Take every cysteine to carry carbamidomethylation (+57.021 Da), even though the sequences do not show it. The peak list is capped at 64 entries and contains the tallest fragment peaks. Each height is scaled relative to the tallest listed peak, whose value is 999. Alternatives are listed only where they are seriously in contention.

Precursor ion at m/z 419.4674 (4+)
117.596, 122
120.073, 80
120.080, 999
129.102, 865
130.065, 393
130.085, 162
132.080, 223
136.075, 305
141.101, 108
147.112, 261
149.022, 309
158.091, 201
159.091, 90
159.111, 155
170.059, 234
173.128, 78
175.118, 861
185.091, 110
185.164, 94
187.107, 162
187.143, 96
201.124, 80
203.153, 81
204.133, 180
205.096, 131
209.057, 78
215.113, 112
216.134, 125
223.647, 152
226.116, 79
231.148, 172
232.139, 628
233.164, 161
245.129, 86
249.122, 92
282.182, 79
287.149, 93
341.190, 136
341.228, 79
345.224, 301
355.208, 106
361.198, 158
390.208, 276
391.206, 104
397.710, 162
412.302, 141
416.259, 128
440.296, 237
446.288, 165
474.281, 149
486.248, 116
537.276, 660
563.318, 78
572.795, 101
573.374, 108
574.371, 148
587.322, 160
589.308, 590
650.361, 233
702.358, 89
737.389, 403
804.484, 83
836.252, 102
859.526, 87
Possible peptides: {"FRGLDPSKQDDAIGR": "99%"}
Elemental formula: C71H115N23O24 | Share of listed intensity explained: 35% | From protein: Dyp-type peroxidase (NITMOv2_0083, A0A0K2G6G9) | Taxon: Nitrospira moscoviensis
Peak identities:
117.596, 122 "unassigned"
120.073, 80 "unassigned"
120.080, 999 "immonium F"
129.102, 865 "unassigned"
130.065, 393 "unassigned"
130.085, 162 "unassigned"
132.080, 223 "unassigned"
136.075, 305 "unassigned"
141.101, 108 "unassigned"
147.112, 261 "unassigned"
149.022, 309 "unassigned"
158.091, 201 "y1-NH3"
159.091, 90 "unassigned"
159.111, 155 "unassigned"
170.059, 234 "unassigned"
173.128, 78 "unassigned"
175.118, 861 "y1"
185.091, 110 "unassigned"
185.164, 94 "unassigned"
187.107, 162 "unassigned"
187.143, 96 "unassigned"
201.124, 80 "unassigned"
203.153, 81 "unassigned"
204.133, 180 "unassigned"
205.096, 131 "unassigned"
209.057, 78 "unassigned"
215.113, 112 "y2-NH3"
216.134, 125 "unassigned"
223.647, 152 "unassigned"
226.116, 79 "unassigned"
231.148, 172 "unassigned"
232.139, 628 "y2"
233.164, 161 "unassigned"
245.129, 86 "unassigned"
249.122, 92 "unassigned"
282.182, 79 "unassigned"
287.149, 93 "b2-NH3"
341.190, 136 "unassigned"
341.228, 79 "unassigned"
345.224, 301 "y3"
355.208, 106 "unassigned"
361.198, 158 "b3"
390.208, 276 "unassigned"
391.206, 104 "unassigned"
397.710, 162 "unassigned"
412.302, 141 "unassigned"
416.259, 128 "y4"
440.296, 237 "unassigned"
446.288, 165 "a4"
474.281, 149 "b4"
486.248, 116 "y9-H2O^2+"
537.276, 660 "unassigned"
563.318, 78 "unassigned"
572.795, 101 "b10^2+"
573.374, 108 "unassigned"
574.371, 148 "unassigned"
587.322, 160 "unassigned"
589.308, 590 "b5"
650.361, 233 "unassigned"
702.358, 89 "unassigned"
737.389, 403 "unassigned"
804.484, 83 "unassigned"
836.252, 102 "unassigned"
859.526, 87 "unassigned"

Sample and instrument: Species of origin: Nitrospira moscoviensis. Recorded for this sample: run type: fraction series; strain: M-1; genome: NZ_CP011801.1; material: cells; medium: NOB mineral salts medium with nitrite; setting: membrane bioreactor, steady state; extract: soluble protein fraction, high pH reversed-phase fractionated; fraction: high pH fraction 4. Digestion: trypsin. Source instrument: Q Exactive.